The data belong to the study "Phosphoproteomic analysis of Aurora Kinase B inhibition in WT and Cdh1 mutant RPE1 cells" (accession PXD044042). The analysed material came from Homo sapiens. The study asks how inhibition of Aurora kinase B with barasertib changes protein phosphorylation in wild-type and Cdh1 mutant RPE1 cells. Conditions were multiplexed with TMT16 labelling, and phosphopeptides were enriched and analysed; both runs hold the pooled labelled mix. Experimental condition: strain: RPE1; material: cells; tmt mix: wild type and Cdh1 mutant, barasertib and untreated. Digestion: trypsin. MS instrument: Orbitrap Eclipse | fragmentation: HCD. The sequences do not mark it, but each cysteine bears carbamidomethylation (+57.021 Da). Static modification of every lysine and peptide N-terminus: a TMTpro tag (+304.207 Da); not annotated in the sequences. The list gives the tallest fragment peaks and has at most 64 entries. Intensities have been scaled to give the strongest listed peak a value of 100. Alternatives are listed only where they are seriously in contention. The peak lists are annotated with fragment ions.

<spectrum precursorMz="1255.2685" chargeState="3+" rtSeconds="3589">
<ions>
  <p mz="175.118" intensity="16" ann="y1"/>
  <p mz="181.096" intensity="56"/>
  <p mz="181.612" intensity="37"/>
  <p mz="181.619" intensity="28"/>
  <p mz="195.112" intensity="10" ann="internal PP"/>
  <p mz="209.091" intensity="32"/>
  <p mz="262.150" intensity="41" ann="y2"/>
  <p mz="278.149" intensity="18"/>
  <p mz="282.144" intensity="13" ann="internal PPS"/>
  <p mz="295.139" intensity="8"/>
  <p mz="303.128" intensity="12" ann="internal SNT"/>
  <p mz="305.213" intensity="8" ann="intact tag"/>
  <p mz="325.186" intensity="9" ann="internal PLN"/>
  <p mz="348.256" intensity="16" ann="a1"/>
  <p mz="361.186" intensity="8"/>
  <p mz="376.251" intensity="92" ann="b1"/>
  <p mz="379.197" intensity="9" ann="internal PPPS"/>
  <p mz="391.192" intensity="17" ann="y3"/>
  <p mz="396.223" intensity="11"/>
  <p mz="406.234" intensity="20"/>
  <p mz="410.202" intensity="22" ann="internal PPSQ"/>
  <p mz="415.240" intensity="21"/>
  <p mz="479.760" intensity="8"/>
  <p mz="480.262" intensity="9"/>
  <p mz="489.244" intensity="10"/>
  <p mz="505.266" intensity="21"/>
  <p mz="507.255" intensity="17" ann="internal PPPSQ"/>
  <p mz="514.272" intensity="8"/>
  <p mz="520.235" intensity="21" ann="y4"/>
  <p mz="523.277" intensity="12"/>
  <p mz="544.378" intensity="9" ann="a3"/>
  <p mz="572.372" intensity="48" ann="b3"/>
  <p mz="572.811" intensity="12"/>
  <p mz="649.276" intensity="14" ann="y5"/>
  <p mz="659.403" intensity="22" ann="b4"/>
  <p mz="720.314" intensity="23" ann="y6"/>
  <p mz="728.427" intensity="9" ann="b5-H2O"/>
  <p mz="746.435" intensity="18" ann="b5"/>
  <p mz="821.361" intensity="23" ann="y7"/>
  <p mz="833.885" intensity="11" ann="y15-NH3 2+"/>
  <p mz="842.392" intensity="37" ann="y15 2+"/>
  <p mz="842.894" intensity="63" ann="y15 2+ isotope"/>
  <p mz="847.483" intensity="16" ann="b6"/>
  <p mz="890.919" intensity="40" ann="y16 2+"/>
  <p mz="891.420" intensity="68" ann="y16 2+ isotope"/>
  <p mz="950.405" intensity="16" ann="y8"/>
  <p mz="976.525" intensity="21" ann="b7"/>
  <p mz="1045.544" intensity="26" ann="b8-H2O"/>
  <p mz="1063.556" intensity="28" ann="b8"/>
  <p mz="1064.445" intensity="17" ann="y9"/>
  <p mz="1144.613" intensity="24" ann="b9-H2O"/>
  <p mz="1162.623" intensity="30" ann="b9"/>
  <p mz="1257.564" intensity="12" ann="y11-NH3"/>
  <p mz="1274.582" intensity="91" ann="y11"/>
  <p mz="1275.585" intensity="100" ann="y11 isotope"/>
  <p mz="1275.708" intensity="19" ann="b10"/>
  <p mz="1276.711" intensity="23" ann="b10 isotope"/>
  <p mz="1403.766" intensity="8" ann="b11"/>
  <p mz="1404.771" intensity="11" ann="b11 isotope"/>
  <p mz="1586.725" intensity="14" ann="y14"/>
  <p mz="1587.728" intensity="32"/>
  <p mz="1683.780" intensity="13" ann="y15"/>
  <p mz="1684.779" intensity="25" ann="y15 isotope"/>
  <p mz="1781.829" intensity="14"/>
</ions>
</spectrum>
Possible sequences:
1. APVSSTESVIQSNTPT(+79.97)PPPSQPLNETAEEESR | 40%
2. APVSSTESVIQSNT(+79.97)PTPPPSQPLNETAEEESR | 35%
3. APVSSTESVIQS(+79.97)NTPTPPPSQPLNETAEEESR | 20%
The peaks do not settle the modification site.
From protein: Echinoderm microtubule-associated protein-like 4 (EML4, Q9HC35)
Protein's organism: Homo sapiens
Neutral mass: 3762.784 Da